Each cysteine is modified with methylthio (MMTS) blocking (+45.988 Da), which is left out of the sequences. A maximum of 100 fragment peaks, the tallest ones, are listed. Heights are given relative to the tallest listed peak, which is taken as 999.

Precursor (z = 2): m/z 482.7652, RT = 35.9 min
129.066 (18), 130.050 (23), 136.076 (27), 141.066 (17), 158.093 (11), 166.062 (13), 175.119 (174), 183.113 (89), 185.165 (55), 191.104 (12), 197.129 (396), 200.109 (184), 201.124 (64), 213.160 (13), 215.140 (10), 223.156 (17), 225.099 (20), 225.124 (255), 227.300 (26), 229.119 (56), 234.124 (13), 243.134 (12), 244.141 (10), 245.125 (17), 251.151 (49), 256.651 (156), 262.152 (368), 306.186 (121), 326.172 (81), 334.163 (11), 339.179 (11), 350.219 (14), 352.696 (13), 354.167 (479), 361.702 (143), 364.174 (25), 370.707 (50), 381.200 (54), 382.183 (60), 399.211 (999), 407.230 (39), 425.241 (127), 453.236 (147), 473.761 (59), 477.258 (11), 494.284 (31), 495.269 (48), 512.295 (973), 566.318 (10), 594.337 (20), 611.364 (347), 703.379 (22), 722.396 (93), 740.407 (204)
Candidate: [-18.0106]-ELEVIHSR
Match confidence: 75%
Lower-ranked matches: something else 25%
Precursor neutral mass: 963.516 Da
Peak annotations:
y1-NH3 158.09
y1 175.12
internal-VI-CO 185.17
a2 197.13
internal-EV-CO 201.12
internal-VI 213.16
internal-LE-CO 215.14
internal-IH-CO 223.16
internal-HS 225.10
b2 225.12
internal-EV 229.12
internal-LE 243.13
y2-H2O 244.14
y2-NH3 245.13
internal-IH 251.15
y4²⁺ 256.65
y2 262.15
y5²⁺ 306.19
a3 326.17
internal-VIH 350.22
b3 354.17
y6-H2O²⁺ 361.70
y6²⁺ 370.71
y3-H2O 381.20
y3-NH3 382.18
y3 399.21
a4 425.24
b4 453.24
p-H2O²⁺ 473.76
y4-H2O 494.28
y4-NH3 495.27
y4 512.30
b5 566.32
y5-NH3 594.34
y5 611.36
b6 703.38
y6-H2O 722.40
y6 740.41

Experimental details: Organism of origin: Arabidopsis thaliana. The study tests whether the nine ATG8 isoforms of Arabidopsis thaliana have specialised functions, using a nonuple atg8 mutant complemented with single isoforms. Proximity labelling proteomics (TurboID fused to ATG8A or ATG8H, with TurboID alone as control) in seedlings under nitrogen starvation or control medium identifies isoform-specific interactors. Sample details: strain: Col-0; material: seedlings, 7-day-old; extract: streptavidin pull-down of biotinylated proteins, on-bead trypsin digest. The peptides result from digestion with trypsin. Fragmentation by HCD; spectra measured on Orbitrap Exploris 480.